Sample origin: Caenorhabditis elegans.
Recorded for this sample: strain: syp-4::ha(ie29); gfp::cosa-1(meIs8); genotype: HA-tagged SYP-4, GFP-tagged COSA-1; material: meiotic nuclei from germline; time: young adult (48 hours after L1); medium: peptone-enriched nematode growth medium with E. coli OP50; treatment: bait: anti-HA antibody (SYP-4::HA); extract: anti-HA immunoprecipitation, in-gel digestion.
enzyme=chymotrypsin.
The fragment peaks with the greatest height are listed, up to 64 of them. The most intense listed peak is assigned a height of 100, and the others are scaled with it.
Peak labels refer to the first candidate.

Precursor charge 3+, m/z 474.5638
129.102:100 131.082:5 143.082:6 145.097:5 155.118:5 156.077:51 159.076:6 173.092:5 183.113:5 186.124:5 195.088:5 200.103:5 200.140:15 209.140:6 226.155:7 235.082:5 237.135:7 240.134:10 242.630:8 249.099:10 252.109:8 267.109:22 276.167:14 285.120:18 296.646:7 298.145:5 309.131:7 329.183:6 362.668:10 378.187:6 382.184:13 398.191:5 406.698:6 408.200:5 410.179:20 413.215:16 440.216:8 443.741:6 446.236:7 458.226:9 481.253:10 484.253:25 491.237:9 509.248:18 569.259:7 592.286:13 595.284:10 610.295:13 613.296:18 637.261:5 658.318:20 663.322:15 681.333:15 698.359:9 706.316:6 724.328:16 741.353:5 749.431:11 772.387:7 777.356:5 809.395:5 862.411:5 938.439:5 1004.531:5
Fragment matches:
  156.077 y1
  285.120 y2
  413.215 y3
  484.253 y4
  242.630 y4^2
  613.296 y5
  741.353 y6
  406.698 y7^2
  159.076 b2
  410.179 b4
  509.248 b5
  610.295 b6
  681.333 b7
  809.395 b8
  938.439 b9
  267.109 y2-18
  595.284 y5-18
  298.145 y5-18^2
  724.328 y6-17
  362.668 y6-17^2
  491.237 b5-18
  592.286 b6-18
  296.646 b6-18^2
  663.322 b7-18
  131.082 a2
  382.184 a4
  481.253 a5
  145.097 internal-TA-28
  173.092 internal-TA
  200.103 internal-AQ
  200.140 internal-AK
  209.140 internal-HV-28
  237.135 internal-HV
  252.109 internal-NH
  309.131 internal-GNH
  329.183 internal-EAK
  408.200 internal-GNHV
  458.226 internal-EAKE
Potential peptides:
- TGNHVTAQEAKEH | confident, 99%
Formula: C58H92N20O22
Calculated monoisotopic mass: 1420.6695 Da
Error: +0.0 ppm
Bonds covered: 10 of 12
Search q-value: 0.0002
Observed mass: 1420.670 Da
Cleavage: one end was not made by the enzyme